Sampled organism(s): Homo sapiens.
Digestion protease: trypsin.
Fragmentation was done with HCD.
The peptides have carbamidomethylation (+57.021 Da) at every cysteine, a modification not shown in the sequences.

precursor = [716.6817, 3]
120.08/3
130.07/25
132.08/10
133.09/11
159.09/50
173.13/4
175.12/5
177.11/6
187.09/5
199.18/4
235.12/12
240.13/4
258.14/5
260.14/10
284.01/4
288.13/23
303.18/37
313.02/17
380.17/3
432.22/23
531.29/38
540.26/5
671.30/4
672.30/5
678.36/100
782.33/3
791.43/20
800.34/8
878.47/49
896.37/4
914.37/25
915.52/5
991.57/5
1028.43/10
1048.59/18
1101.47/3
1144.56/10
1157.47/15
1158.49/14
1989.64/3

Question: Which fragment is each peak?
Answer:
678.36 → y5
159.09 → Imm-W
878.47 → y7
531.29 → y4
303.18 → y2
432.22 → y3
791.43 → y6
235.12 → b2
800.34 → b7
175.12 → y1
258.14 → int GLS
991.57 → y8
540.26 → b5
240.13 → int GLS-18
671.30 → b6
896.37 → b8-18
782.33 → b7-18
120.08 → Imm-F
380.17 → b3-18

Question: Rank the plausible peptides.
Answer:
1. HPYAAMENWGLSIFVEQR (confidence 0.99)

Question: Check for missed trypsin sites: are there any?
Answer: No missed cleavages.

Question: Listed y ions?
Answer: y1, y2, y3, y4, y5, y6, y7 and y8.